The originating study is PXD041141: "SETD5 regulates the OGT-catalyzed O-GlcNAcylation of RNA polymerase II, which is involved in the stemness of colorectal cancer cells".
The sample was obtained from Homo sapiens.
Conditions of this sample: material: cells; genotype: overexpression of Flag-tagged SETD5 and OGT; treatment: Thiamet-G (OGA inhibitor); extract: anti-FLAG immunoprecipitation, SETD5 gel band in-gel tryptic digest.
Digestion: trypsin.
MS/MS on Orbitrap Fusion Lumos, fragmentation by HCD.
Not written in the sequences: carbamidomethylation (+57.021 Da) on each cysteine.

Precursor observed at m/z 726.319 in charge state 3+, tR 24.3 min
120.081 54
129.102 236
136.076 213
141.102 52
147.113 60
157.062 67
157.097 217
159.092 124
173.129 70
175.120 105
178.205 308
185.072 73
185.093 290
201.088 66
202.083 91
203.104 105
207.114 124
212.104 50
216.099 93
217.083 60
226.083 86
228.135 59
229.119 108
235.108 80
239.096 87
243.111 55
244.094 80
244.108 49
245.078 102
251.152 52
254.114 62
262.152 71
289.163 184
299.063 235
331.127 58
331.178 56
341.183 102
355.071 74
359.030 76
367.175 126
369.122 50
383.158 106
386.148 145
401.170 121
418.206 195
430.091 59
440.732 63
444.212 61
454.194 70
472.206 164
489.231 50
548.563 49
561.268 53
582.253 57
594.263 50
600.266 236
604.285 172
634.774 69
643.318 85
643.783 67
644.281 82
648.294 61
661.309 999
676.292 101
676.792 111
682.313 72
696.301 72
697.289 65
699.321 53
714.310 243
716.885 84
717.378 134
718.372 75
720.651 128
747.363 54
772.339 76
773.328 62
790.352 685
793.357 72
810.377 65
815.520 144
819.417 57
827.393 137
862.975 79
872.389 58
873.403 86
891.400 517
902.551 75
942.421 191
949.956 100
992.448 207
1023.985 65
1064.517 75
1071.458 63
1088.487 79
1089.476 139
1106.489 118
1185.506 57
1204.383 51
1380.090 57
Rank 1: SPSEAQNLDENTTEGWENR, 99%
Modified residues: none
Bonds covered: 16 of 18
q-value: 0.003
Organism: Homo sapiens
Neutral mass: 2175.935 Da
Interpreted peaks: y1 175.120 | y2 289.163 | y3 418.206 | y4 604.285 | y5 661.309 | y6 790.352 | y7 891.400 | y8 992.448 | y9 1106.489 | b2 185.093 | b4 401.170 | b5 472.206 | b6 600.266 | b7 714.310 | b8 827.393 | b9 942.421 | b10 1071.458 | b11 1185.506 | y5-NH3 644.281 | y6-H2O 772.339 | y6-NH3 773.328 | y9-H2O 1088.487 | b3-H2O 254.114 | b4-H2O 383.158 | b5-H2O 454.194 | b6-H2O 582.253 | b7-H2O 696.301 | b7-NH3 697.289 | a2 157.097 | a5 444.212 | parent-NH3+++ 720.651 | internal EA 201.088 | internal TT 203.104 | internal NT 216.099 | internal SE 217.083 | internal EN-H2O 226.083 | internal NL 228.135 | internal LD 229.119 | internal QN 243.111 | internal EN 244.094 | internal GW 244.108 | internal DE 245.078 | immonium W 159.092